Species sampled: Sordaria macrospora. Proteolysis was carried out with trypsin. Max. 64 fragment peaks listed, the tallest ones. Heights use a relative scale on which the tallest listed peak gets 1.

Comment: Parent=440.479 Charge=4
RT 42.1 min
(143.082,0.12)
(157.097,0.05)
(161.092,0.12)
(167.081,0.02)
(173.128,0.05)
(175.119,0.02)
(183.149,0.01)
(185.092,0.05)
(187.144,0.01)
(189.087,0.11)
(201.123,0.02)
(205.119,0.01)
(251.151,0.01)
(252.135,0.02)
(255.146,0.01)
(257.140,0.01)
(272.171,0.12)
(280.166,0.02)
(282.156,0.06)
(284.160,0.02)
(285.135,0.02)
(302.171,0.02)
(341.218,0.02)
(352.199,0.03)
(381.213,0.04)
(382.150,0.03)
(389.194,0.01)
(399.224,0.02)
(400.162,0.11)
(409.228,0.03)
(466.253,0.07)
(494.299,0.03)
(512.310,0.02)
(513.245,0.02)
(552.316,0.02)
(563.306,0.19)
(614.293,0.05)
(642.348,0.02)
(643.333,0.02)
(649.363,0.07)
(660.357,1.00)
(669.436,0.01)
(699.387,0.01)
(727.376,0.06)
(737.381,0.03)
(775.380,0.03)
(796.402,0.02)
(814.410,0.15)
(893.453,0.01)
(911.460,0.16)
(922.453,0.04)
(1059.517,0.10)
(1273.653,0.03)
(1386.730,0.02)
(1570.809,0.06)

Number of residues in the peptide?
16 residues in total.

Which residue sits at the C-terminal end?
Residue: arginine (R).

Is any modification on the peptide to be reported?
No, there is none to report.

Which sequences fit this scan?
1. STPSLTIHFDPPGHPR | 99%

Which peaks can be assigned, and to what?
y1 (175.119) | y2 (272.171) | y3 (409.228) | y3++ (205.119) | y4 (466.253) | y5 (563.306) | y5++ (282.156) | y6 (660.357) | y7 (775.380) | y8 (922.453) | y9 (1059.517) | y11 (1273.653) | y12 (1386.730) | y13++ (737.381) | y14 (1570.809) | b2 (189.087) | y2-NH3 (255.146) | y6-NH3 (643.333) | a2 (161.092) | internal PS-CO (157.097) | internal PS-H2O (167.081) | internal SL-CO (173.128) | internal PS (185.092) | internal SL (201.123) | internal IH (251.151) | internal PPG (252.135) | internal HF-CO (257.140) | internal SLT-H2O (284.160) | internal HF (285.135) | internal SLT (302.171) | internal TIH (352.199) | internal PPGH (389.194) | internal TPSL (399.224) | internal HFD (400.162) | internal PSLTI (512.310) | internal IHFD (513.245) | internal PSLTIH (649.363)

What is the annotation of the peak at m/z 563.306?
m/z 563.306 is y5: the last 5 residues (PGHPR), charge 1+.

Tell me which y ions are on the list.
y1, y2, y3, y4, y5, y6, y7, y8, y9, y11, y12, y13 and y14.

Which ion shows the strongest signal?
Assignment for m/z 660.357: y6, i.e. the last 6 residues (PPGHPR), charge 1+.

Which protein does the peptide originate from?
DUF7907 domain-containing protein (SMACR_09233, A0A8S8ZDT7), residues 136 to 151.